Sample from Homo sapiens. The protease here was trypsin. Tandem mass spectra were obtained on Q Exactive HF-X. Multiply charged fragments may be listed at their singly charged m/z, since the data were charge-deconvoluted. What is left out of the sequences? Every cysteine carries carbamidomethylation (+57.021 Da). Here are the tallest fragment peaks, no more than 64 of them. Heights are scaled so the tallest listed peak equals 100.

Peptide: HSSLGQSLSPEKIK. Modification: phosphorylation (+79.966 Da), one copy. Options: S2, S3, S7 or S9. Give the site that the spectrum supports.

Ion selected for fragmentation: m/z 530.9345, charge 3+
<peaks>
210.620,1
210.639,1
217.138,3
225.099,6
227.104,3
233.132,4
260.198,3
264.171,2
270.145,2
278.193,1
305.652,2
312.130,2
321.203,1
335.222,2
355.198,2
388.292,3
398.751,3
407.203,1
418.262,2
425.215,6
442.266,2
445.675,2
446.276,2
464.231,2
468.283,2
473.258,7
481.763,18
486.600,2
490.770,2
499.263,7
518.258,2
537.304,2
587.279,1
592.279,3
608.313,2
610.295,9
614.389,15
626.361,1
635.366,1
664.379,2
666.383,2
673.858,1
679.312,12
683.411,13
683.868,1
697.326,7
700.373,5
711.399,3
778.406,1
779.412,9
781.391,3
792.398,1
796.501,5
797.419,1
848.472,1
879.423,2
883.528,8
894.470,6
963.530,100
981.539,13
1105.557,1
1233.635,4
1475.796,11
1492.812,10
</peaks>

The modification lies on S9, hence HSSLGQSLS[Phospho]PEKIK. b7 at 697.326, y6 at 781.391 and y7 at 894.470: consistent with S9, not with S7. Agreement with b4 at 425.215, b6 at 610.295 and b7 at 697.326 is found for S9 but not for S3. Take b4 at 425.215, b6 at 610.295 and b7 at 697.326: this evidence fits S9 and not S2.

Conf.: 99%
Fragment annotation: 225.099 -> b2, 260.198 -> y2, 305.652 -> b6^2, 312.130 -> b3, 355.198 -> internal PEK, 388.292 -> y3, 398.751 -> y7-H3PO4^2, 407.203 -> b4-H2O, 425.215 -> b4, 442.266 -> y8-H3PO4^2, 464.231 -> b5-H2O, 468.283 -> internal PEKI, 592.279 -> b6-H2O, 610.295 -> b6, 614.389 -> y5, 673.858 -> b13-H3PO4^2, 679.312 -> b7-H2O, 683.411 -> y6-H3PO4, 697.326 -> b7, 781.391 -> y6, 792.398 -> b8-H2O, 796.501 -> y7-H3PO4, 883.528 -> y8-H3PO4, 894.470 -> y7, 1233.635 -> b12-H3PO4